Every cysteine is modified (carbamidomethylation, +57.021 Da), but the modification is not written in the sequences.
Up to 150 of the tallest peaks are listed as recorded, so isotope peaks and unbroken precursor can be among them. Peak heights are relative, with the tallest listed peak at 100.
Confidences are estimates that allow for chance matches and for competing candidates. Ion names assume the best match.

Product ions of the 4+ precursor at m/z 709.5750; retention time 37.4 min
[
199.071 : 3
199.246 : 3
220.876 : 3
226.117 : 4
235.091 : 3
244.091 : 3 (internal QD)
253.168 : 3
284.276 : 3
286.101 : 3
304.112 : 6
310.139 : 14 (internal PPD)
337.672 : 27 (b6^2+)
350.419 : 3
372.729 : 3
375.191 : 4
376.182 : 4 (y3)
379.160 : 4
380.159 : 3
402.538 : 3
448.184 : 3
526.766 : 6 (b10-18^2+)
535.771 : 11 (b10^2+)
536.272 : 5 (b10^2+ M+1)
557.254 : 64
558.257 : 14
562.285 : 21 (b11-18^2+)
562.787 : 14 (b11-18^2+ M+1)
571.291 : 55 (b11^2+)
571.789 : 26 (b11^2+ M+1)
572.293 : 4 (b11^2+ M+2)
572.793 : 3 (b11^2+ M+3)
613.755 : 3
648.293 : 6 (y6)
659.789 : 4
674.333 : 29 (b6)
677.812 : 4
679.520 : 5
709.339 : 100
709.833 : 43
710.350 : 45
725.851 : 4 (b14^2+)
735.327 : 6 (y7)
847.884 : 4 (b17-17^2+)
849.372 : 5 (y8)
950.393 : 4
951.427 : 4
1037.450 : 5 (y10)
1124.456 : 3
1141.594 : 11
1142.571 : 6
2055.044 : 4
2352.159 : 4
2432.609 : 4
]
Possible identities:
#1 HARPPDPPTTAPPDSSSSSTNSGSQDNK 90%
Molecular formula: C114H179N37O48; Calculated monoisotopic mass: 2834.2703 Da; Precursor error: +0.2 ppm; Explained intensity: 40%; From protein: Cdc42-interacting protein 4 (Trip10, Q8CJ53); Protein positions: 486-513; Organism: Mus musculus; Precursor neutral mass: 2834.271 Da; Order taken from the database: H1-D6, P7-T10, P12-D14, S19-T20, G23-Q25, D26-K28

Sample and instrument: This sample is of Mus musculus origin. Conditions of this sample: strain: Pkd1 flox/flox; Pax8rtTA; TetOCre; material: primary kidney cell culture; extract: anti-Anks3 immunoprecipitate, 75 kDa gel band. Digestion: trypsin. The instrument in this experiment was Q Exactive Plus.